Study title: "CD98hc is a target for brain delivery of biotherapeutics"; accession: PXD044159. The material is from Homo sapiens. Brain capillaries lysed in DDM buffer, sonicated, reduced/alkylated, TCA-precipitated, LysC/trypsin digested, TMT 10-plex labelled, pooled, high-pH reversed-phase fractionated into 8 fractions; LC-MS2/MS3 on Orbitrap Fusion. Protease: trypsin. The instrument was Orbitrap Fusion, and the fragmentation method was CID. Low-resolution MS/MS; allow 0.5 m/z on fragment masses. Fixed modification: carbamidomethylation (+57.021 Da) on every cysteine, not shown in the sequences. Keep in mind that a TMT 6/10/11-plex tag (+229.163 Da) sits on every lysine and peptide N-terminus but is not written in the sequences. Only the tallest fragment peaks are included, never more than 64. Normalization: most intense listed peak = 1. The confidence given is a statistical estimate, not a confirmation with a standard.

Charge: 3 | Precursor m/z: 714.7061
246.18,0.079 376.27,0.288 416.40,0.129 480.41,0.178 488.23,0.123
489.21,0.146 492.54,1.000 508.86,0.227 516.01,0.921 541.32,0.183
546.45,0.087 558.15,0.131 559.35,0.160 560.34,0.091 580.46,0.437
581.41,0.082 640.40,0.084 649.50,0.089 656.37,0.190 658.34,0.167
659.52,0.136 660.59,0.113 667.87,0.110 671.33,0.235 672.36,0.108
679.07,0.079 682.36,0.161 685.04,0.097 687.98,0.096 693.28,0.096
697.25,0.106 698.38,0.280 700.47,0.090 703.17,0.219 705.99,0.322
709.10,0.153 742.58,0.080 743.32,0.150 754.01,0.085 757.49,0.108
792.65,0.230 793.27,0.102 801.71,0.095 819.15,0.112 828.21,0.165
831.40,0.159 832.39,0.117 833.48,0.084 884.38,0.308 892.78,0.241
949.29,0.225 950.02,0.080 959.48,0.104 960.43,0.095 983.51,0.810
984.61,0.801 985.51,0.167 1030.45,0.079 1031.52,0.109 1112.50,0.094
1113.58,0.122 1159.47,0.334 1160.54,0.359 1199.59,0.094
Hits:
  QAELCQAEPEVVAELAR - 99%
Chemical formula: C88[13C]4H153N24[15N]O31S
Calculated monoisotopic mass: 2141.0990 Da
Error: -1.2 ppm
Intensity explained: 50%
Protein's organism: Homo sapiens
Residues the ladder does not order: Q1-L4, P9-E10, E14-L15, A16-R17
Peak annotations:
246.18,y2
488.23,y4
492.54,y9(2+)
516.01,b7(2+)
541.32,y5-H2O or b3-NH3
559.35,y5
580.46,b8(2+)
656.37,y12(2+)
658.34,y6
671.33,b4
672.36,b4 13C
693.28,b10(2+)
743.32,b11(2+)
757.49,y7
792.65,b12(2+) or y14(2+)
828.21,b13(2+)
831.40,b5
892.78,y16(2+) or b14(2+)
949.29,b15(2+)
959.48,b6
983.51,y9
1030.45,b7
1112.50,y10
1159.47,b8